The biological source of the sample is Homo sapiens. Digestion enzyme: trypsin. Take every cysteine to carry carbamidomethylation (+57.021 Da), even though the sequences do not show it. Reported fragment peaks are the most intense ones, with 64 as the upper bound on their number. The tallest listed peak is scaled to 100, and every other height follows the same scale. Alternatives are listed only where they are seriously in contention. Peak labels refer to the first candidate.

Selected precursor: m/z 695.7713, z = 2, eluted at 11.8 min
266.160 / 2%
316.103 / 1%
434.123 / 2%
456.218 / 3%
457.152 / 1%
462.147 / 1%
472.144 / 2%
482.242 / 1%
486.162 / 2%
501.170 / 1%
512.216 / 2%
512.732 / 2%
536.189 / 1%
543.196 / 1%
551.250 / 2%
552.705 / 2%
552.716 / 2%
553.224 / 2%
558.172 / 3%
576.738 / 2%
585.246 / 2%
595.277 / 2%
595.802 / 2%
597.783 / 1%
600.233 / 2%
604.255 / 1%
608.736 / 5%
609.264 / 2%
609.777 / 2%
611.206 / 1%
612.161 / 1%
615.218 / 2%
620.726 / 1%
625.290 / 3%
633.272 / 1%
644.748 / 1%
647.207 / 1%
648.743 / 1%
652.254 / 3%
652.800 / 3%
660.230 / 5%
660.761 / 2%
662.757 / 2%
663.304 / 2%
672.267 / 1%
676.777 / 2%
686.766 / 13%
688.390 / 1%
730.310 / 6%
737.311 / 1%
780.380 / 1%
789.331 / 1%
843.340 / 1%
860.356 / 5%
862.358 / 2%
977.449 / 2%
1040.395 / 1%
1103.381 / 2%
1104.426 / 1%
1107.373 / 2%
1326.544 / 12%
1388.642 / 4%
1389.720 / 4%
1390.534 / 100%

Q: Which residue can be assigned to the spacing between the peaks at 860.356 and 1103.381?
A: It works out to 243.025, which fits tyrosine (Y) with phosphorylation (residue mass 243.030).

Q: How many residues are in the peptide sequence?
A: The peptide has 11 residues.

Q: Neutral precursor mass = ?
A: 1389.528 Da, where the mass equals 2 times (m/z − 1.00728).

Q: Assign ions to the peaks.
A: y4 456.22; y7 +EQM[Oxidation] 860.36; y8 +Y[Phospho] 1103.38; y9++ +L 608.74; y10++ +S 652.25; b5 660.23; b9 1107.37; y2-H2O 266.16; y5-H2O 585.25; y7-NH3 843.34; y8-H2O++ 543.20; y9-CH4SO++ 576.74; y9-NH3++ 600.23; precursor-H2O++ 686.77; precursor 1390.53

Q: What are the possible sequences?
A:
1. SSLY[Phospho]EQM[Oxidation]GDHK, probability 99%

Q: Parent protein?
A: General transcription factor 3C polypeptide 3 (GTF3C3, Q9Y5Q9), residues 258 to 268.